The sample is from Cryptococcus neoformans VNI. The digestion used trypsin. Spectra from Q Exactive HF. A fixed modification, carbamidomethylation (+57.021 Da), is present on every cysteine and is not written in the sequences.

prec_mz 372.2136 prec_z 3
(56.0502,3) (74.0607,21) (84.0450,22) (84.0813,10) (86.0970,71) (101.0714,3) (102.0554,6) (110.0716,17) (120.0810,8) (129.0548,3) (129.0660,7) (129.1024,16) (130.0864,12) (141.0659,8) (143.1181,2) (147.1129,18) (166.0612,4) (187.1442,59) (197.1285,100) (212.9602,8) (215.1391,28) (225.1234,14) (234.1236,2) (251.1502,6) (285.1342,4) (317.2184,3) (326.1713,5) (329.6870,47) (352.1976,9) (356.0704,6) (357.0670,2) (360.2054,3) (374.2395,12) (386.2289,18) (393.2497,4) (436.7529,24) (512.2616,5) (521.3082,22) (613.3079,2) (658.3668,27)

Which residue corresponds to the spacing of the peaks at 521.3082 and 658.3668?
That is a gap of 137.0586, so it matches histidine (H) (residue mass 137.0589).

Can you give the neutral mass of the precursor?
1113.619 Da = 3 × (m/z − 1.00728).

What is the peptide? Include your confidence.
ELTIHFGGIK [0.99]

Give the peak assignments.
74.0607	y1++
84.0450	imm. E-H2O
84.0813	imm. K-NH3
86.0970	imm. L/I
102.0554	a1+
110.0716	imm. H
120.0810	imm. F
129.1024	y1-H2O+
130.0864	y1-NH3+
147.1129	y1+
215.1391	a2+
225.1234	b2-H2O+
251.1502	internal IH
285.1342	internal HF
317.2184	y3+
326.1713	b3-H2O+
329.6870	y6++
352.1976	internal TIH
374.2395	y4+
386.2289	y7++
436.7529	y8++
521.3082	y5+
658.3668	y6+

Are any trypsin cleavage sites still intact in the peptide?
Zero missed sites.

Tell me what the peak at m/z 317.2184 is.
The signal at m/z 317.2184 corresponds to y3+, namely the last 3 residues (GIK), charge 1+.

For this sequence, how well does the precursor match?
The theoretical value, m/z 372.2134, yields a relative error of +0.7 ppm.

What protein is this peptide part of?
Fatty acid synthase subunit beta, fungi type (CNAG_02099, J9VVH4), residues 1741 to 1750.